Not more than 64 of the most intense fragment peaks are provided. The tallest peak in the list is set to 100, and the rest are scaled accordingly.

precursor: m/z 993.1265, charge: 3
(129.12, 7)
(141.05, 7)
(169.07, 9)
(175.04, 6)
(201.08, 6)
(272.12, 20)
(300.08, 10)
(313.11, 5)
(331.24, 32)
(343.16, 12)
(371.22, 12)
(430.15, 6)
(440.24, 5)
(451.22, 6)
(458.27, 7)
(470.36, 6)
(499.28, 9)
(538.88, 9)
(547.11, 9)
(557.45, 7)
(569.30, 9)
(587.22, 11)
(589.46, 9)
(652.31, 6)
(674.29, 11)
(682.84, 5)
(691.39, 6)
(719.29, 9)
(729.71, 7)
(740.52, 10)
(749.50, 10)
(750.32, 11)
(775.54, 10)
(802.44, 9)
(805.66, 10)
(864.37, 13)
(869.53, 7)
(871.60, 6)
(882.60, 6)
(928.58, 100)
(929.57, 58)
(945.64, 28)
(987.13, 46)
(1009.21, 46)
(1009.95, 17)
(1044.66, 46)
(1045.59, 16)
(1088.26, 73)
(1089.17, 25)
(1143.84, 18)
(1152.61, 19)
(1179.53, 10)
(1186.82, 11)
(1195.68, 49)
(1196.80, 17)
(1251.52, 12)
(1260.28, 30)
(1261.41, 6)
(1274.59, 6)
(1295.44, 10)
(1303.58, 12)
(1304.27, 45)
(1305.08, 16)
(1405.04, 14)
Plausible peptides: {"APCVSESQSAGAGPANAATQGKEGPYSEPSK picked at isotope +1": "moderate", "APCVSESQSAGAGPAN(deam)AATQGKEGPYSEPSK": "very weak", "APCVSESQ(deam)SAGAGPANAATQGKEGPYSEPSK": "very weak"}
Protein's organism: Mus musculus
Marked peaks, taking the likeliest candidate:
331.24,y3
864.37,y8
775.54,y15²⁺
1009.21,y21²⁺
1044.66,y22²⁺
1088.26,y23²⁺
1195.68,y25²⁺
1260.28,y26²⁺
1303.58,y27²⁺
869.53,y27³⁺
1405.04,y29²⁺
169.07,b2
272.12,b3
371.22,b4
458.27,b5
587.22,b6
674.29,b7
802.44,b8
750.32,b17²⁺
928.58,b21²⁺
129.12,y1-H2O
313.11,y3-H2O
440.24,b5-H2O
569.30,b6-H2O
141.05,a2
343.16,a4
430.15,a5
987.13,prec-H2O³⁺

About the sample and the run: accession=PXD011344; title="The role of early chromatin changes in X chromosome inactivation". Source organism: Mus musculus. Experimental condition: strain: TX1072 female embryonic stem cell line or derived clone; material: embryonic stem cell nuclear extract; extract: anti-FLAG immunoprecipitation, on-bead digest. The digesting enzyme was trypsin. MS2 spectra: HCD, acquired on Orbitrap Fusion. The fragment scans are low resolution (about ±0.5 m/z).